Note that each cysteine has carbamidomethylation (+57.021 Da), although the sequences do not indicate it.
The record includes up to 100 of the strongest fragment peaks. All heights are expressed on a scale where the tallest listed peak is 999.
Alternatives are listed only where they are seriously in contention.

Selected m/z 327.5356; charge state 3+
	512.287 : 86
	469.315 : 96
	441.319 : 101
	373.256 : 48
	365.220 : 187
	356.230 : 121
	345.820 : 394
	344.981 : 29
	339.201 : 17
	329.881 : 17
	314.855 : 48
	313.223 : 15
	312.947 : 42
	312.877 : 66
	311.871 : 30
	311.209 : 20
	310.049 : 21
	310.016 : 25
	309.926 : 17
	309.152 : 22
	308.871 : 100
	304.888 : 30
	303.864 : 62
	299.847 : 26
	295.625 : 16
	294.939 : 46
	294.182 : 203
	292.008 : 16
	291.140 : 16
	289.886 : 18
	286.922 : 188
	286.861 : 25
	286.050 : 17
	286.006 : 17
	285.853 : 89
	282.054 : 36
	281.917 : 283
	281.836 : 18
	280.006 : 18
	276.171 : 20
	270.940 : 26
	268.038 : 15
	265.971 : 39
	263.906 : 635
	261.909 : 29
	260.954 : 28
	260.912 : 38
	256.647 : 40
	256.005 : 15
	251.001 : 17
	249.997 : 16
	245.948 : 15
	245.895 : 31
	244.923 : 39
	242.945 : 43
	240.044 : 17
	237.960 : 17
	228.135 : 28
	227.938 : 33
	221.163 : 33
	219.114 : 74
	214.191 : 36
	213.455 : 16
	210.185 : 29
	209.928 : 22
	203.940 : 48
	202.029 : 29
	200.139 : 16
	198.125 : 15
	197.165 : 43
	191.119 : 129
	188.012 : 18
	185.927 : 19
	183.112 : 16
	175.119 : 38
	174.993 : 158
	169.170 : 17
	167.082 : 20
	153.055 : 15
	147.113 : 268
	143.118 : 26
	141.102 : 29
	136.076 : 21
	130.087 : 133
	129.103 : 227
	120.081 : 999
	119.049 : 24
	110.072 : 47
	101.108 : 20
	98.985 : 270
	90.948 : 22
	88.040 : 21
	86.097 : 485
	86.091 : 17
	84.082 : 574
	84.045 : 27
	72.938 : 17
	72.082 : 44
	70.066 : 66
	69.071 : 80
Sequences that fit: {"KIGGIFAFK": 0.98}
Modified residues: none
Elemental formula: C49H77N11O10
Precursor mass error: -0.5 ppm
Explained intensity: 46%
Bond coverage: 6 of 8
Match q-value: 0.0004
Source protein: Sterol carrier protein 2 (SCP2, P22307)
Organism: Homo sapiens
Fragment matches:
84.082  immonium K-NH3
86.097  immonium L/I
101.108  a1
120.081  immonium F
129.103  y1-H2O
130.087  y1-NH3
141.102  b3-H2O^2
147.113  y1
183.112  y3^2
214.191  a2
228.135  y6^3
256.647  y4^2
276.171  y2-H2O
294.182  y2
339.201  b4-NH3
356.230  b4
365.220  y3
441.319  a5
469.315  b5
512.287  y4

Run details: Taxon: Homo sapiens. The sample: treatment: vehicle (DMSO); time: 7 h; method: label-free. Enzyme: trypsin. MS2 fragmentation method: HCD.